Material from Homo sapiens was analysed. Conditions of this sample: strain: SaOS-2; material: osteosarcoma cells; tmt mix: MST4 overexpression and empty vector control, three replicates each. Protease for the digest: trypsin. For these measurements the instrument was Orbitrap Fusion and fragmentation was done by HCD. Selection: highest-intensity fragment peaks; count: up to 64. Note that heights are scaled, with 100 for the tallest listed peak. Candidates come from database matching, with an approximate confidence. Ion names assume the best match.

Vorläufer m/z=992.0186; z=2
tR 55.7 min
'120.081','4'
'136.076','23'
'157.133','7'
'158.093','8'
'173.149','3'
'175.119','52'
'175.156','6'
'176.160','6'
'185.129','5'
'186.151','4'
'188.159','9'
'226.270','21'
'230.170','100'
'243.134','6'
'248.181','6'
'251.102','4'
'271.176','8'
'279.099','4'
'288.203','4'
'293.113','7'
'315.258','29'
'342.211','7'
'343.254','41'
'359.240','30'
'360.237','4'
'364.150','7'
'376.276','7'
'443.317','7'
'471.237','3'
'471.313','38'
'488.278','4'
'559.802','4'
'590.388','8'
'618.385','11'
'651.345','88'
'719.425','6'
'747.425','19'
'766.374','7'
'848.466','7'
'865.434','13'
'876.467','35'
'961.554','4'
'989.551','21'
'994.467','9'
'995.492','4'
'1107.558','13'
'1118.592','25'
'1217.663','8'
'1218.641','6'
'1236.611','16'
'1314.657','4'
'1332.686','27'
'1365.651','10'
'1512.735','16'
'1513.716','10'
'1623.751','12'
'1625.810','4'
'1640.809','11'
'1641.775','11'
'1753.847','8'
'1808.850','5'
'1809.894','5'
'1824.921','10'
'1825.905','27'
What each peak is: 175.12 -> y1 | 288.20 -> y2 | 359.24 -> y3 | 488.28 -> y4 | 651.35 -> y5 | 766.37 -> y6 | 865.43 -> y7 | 1107.56 -> y9 | 1236.61 -> y10 | 1365.65 -> y11 | 1512.74 -> y12 | 343.25 -> b1 | 471.31 -> b2 | 618.39 -> b3 | 747.43 -> b4 | 876.47 -> b5 | 989.55 -> b6 | 1118.59 -> b7 | 1217.66 -> b8 | 1332.69 -> b9 | 158.09 -> y1-NH3 | 271.18 -> y2-NH3 | 342.21 -> y3-NH3 | 1623.75 -> y13-NH3 | 315.26 -> a1 | 443.32 -> a2 | 590.39 -> a3 | 719.43 -> a4 | 848.47 -> a5 | 961.55 -> a6 | 157.13 -> int AI-CO | 185.13 -> int AI | 243.13 -> int EL | 251.10 -> int DY-CO | 279.10 -> int DY | 293.11 -> int YE | 364.15 -> int YEA | 120.08 -> F immonium | 136.08 -> Y immonium | 230.17 -> whole tag
Rank 1: [TMT6plex]-LQFEELEVDYEAIR
Posterior probability: 0.99
Molecular formula: C87[13C]4H140N19[15N]O29 | Theoretical neutral mass: 1982.0200 Da | Precursor mass error: +1.4 ppm | Bond coverage: 13 of 13 | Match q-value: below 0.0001 | Order not fixed by the main ion series: none